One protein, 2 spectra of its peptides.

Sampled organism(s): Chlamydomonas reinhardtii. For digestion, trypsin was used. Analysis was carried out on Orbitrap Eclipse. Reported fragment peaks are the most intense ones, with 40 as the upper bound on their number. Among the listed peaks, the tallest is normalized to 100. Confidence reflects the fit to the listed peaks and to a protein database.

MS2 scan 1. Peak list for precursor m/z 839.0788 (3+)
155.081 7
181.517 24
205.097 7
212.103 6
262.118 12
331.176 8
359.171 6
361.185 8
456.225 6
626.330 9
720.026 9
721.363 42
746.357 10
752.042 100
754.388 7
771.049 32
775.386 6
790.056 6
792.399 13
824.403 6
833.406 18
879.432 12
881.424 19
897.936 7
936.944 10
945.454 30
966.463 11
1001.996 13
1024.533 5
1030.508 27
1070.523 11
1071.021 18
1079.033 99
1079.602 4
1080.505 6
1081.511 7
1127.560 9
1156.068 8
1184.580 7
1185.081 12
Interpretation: FGGPPGLQNRPWQNSSAPYTGQR
Confidence: 0.99
Runners-up: nothing close
Peak annotations: 721.363 y6, 361.185 y6^2+, 792.399 y7, 879.432 y8, 966.463 y9, 1080.505 y10, 746.357 y13^2+, 824.403 y14^2+, 881.424 y15^2+, 945.454 y16^2+, 1001.996 y17^2+, 1030.508 y18^2+, 1079.033 y19^2+, 1127.560 y20^2+, 752.042 y20^3+, 1156.068 y21^2+, 771.049 y21^3+, 1184.580 y22^2+, 790.056 y22^3+, 205.097 b2, 262.118 b3, 359.171 b4, 456.225 b5, 626.330 b7, 754.388 b8, 1024.533 b10, 775.386 b14^2+, 897.936 b17^2+, 936.944 y16-NH3^2+, 1070.523 y19-NH3^2+, 331.176 a4, 833.406 parent-NH3^3+, 155.081 GP internal, 212.103 GGP internal, 1071.021 y19-NH3^2+ iso1, 1081.511 y10 iso1, 1185.081 y22^2+ iso1

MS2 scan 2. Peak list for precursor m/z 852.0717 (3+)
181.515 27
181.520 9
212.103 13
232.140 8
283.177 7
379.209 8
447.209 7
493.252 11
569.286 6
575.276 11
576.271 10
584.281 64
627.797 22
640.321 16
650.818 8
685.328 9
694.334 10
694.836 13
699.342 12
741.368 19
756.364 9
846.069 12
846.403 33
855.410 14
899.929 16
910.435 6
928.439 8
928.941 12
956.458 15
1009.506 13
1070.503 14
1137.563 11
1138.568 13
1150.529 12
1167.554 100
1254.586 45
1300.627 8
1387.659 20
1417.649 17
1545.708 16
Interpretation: NGKDNGLGPGVGAYSPNTNTFNFGR
Confidence: 0.99
Runners-up: nothing close
Peak annotations: 232.140 y2, 379.209 y3, 493.252 y4, 640.321 y5, 741.368 y6, 855.410 y7, 956.458 y8, 1070.503 y9, 1167.554 y10, 584.281 y10^2+, 1254.586 y11, 627.797 y11^2+, 1417.649 y12, 1545.708 y14, 899.929 y17^2+, 928.439 y18^2+, 699.342 b7, 756.364 b8, 910.435 b10, 1009.506 b11, 1137.563 b13, 569.286 b13^2+, 1300.627 b14, 650.818 b14^2+, 1387.659 b15, 694.334 b15^2+, 1150.529 y10-NH3, 575.276 y10-H2O^2+, 447.209 b10-NH3^2+, 685.328 b15-H2O^2+, 846.069 parent-H2O^3+, 846.403 parent-NH3^3+, 212.103 PN internal, 694.836 b15^2+ iso1, 928.941 y18^2+ iso1, 1138.568 b13 iso1

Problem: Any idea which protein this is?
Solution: Uncharacterized protein (CHLRE_08g358561v5, A0A2K3DGA2).

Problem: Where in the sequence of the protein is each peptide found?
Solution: FGGPPGLQNRPWQNSSAPYTGQR (52-74), NGKDNGLGPGVGAYSPNTNTFNFGR (96-120).

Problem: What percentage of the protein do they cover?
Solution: A total of 48 of 253 residues (19%).